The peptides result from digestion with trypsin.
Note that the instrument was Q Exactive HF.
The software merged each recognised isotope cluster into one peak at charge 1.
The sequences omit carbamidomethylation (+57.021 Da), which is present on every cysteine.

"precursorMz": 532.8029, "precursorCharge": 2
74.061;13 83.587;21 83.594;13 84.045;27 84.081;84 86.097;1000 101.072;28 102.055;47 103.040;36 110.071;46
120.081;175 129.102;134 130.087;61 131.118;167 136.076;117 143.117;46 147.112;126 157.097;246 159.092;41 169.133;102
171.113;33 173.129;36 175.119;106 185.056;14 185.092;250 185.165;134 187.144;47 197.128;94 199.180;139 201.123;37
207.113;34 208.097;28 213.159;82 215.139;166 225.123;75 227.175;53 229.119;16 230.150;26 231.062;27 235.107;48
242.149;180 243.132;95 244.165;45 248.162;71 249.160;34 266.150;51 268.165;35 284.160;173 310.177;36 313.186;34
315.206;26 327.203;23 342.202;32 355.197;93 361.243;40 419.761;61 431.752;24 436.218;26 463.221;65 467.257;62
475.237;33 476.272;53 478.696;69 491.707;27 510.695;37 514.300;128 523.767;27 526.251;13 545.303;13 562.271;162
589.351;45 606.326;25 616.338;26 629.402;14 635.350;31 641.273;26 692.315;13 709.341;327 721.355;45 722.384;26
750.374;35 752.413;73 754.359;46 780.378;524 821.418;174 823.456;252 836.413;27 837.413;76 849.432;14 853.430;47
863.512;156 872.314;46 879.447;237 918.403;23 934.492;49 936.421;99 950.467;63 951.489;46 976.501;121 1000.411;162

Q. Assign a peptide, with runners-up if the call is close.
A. LQAYIDITK
Estimated confidence: 99%

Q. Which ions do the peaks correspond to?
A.
mz,ion
74.061,immonium T
84.045,immonium Q-NH3
84.081,immonium K-NH3
86.097,immonium L/I
101.072,immonium Q
129.102,y(1)-H2O
130.087,y(1)-NH3
136.076,immonium Y
147.112,y(1)
225.123,b(2)-NH3
230.150,y(2)-H2O
242.149,b(2)
248.162,y(2)
313.186,b(3)
342.202,IDI internal
361.243,y(3)
463.221,AYID internal
467.257,y(8)-H2O++
476.272,y(4)
589.351,y(5)
752.413,y(6)
823.456,y(7)
934.492,y(8)-NH3

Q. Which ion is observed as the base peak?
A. m/z 86.097 corresponds to immonium L/I, i.e. the immonium ion of leucine or isoleucine.

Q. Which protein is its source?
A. Uncharacterized protein (C24_LOCUS7997, A0A5S9WZ03), residues 3622 to 3630 (other genes whose proteins hold it: 3).

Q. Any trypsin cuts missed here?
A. Zero.